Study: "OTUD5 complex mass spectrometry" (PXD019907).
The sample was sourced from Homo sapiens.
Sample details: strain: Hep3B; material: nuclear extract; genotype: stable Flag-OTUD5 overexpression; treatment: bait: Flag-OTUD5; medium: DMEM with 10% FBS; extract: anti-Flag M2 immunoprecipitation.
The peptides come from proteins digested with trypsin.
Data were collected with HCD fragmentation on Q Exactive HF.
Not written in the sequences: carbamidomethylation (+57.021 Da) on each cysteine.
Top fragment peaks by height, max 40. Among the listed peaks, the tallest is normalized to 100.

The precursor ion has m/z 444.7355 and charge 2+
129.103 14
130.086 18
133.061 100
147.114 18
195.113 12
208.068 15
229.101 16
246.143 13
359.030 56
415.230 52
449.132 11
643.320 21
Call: KTGQPMIN
Estimated confidence: 75%
Matched peaks: [(133.061, "y1"), (229.101, "int PM"), (246.143, "y2"), (415.230, "b4"), (643.320, "b6")]